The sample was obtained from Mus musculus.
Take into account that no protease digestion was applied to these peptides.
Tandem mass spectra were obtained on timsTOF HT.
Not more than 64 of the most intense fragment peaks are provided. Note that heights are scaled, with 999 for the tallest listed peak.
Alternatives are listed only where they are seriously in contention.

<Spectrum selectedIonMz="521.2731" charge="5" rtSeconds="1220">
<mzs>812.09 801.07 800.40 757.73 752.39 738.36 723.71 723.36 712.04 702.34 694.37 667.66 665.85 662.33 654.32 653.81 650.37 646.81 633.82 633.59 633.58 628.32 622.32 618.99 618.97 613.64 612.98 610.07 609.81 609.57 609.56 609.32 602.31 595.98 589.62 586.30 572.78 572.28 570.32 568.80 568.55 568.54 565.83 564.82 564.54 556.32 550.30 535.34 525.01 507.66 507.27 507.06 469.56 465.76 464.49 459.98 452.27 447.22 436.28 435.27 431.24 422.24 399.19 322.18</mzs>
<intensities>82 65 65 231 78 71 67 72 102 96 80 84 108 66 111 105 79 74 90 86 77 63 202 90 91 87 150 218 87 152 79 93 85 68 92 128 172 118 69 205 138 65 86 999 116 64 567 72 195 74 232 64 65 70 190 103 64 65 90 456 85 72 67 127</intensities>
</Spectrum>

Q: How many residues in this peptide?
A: 21 amino acid residues.

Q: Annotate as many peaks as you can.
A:
ion	m/z
y2	322.18
y3	435.27
y4	550.30
y9++	564.82
y10++	622.32
y11++	665.85
y12++	723.36
y17+++	712.04
y18+++	757.73
y19+++	812.09
y20^5	507.06
b15+++	618.97
b9-H2O++	570.32
int HIRK	535.34

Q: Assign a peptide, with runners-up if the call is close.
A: {"APYHIRKYQDSDHRSVVDLFR": "99%"}